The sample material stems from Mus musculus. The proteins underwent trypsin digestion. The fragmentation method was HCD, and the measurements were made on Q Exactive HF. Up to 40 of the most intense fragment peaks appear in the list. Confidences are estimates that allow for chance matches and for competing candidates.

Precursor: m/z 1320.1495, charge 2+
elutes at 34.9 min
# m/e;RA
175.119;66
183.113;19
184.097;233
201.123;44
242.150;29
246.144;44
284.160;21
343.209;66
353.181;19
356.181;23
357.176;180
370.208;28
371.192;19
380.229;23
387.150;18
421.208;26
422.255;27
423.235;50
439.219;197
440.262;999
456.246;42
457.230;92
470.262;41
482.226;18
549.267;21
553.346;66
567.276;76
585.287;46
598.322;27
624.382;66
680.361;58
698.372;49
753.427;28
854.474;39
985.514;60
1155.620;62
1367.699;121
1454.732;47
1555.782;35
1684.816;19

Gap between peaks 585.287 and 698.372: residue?
The step is 113.085; leucine or isoleucine (L/I) has residue mass 113.084 and matches it.

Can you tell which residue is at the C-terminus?
Residue: arginine (R).

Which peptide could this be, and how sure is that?
1. EVK(succ)QLQEETSPDGIMTEALPPAR [0.99]

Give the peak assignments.
y1 = 175.119; a2 = 201.123; QL internal = 242.150; y3 = 343.209; LQE-H2O internal = 353.181; K(succ)Q internal = 357.176; QLQ internal = 370.208; LQE internal = 371.192; QEE internal = 387.150; y4-H2O = 422.255; y4-NH3 = 423.235; b3-H2O = 439.219; y4 = 440.262; VK(succ)Q internal = 456.246; b3 = 457.230; K(succ)QL internal = 470.262; y5 = 553.346; b4-H2O = 567.276; b4 = 585.287; K(succ)QLQ internal = 598.322; y6 = 624.382; b5-H2O = 680.361; b5 = 698.372; y7 = 753.427; y8 = 854.474; y9 = 985.514; y11 = 1155.620; y13 = 1367.699; y14 = 1454.732; y15 = 1555.782; y16 = 1684.816

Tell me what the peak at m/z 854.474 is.
m/z 854.474 is y8: the last 8 residues (TEALPPAR), charge 1+.

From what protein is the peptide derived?
NADH dehydrogenase [ubiquinone] 1 beta subcomplex subunit 9 (Ndufb9, Q9CQJ8), residues 136 to 158.

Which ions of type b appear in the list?
b3, b4 and b5.